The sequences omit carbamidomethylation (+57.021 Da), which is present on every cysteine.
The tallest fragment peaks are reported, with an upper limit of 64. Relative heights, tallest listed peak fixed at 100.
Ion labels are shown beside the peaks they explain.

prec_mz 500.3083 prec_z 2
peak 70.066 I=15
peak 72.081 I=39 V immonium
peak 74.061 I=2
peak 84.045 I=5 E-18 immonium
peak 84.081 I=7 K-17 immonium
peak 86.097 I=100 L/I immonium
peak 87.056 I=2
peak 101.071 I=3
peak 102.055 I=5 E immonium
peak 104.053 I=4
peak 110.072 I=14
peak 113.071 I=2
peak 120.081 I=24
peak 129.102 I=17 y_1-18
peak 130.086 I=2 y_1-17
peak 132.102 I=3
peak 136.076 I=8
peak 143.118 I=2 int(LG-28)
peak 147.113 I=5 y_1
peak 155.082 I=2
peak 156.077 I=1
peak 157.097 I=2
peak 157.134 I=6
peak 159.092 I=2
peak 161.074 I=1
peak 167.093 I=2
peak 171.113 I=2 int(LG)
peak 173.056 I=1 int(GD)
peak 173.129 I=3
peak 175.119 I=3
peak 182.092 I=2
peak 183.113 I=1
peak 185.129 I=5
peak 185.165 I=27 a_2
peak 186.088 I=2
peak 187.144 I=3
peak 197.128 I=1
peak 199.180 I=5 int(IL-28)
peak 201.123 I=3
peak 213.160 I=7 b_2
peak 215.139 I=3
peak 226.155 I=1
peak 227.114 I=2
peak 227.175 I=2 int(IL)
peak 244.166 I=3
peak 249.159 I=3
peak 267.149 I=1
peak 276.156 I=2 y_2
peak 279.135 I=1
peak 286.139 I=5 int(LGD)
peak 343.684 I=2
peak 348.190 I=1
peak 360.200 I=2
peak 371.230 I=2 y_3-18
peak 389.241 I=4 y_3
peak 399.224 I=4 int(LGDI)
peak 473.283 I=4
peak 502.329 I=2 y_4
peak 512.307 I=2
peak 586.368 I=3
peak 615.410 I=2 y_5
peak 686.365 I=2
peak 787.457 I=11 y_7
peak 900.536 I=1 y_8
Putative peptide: VLGDILLEK
ID confidence: near certain, 99%
Could also be: none found
Modifications: none; Molecular formula: C46H82N10O14; Calculated monoisotopic mass: 998.6012 Da; Error: +0.8 ppm; Explained intensity: 63%

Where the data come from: Source organism: Nematostella vectensis. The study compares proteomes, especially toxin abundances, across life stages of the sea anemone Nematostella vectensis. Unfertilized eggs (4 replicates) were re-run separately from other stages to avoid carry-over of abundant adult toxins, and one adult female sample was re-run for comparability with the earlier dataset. Proteolysis: trypsin. Acquired on Q Exactive with HCD.